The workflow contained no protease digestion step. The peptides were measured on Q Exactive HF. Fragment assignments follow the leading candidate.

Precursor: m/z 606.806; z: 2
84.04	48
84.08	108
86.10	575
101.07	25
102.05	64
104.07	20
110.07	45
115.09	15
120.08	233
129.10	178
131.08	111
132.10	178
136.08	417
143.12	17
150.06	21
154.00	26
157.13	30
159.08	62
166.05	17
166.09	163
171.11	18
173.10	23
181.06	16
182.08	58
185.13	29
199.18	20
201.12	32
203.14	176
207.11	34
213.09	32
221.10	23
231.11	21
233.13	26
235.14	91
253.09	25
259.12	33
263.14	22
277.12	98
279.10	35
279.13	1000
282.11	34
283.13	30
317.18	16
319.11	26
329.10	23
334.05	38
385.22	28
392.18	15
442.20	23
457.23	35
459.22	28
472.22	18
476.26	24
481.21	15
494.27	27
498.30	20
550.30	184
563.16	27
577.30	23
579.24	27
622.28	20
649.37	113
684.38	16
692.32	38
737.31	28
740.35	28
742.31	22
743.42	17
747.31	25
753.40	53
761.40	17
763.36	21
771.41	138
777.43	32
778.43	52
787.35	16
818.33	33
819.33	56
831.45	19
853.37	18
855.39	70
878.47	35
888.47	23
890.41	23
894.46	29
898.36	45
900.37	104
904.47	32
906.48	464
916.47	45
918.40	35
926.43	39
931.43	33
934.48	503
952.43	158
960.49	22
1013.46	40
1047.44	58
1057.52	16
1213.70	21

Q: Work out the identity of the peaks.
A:
86.10  immonium L/I
136.08  immonium Y
182.08  y1
199.18  a2
279.13  y2
385.22  internal IRD
442.20  y3
498.30  b4
684.38  b5
743.42  a6
753.40  b6-H2O
771.41  b6
906.48  a7
916.47  b7-H2O
934.48  b7

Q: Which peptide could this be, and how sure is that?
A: LIRDWSYPY
Confidence: 99%

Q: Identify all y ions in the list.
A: y1, y2 and y3.

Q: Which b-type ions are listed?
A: b4, b5, b6 and b7.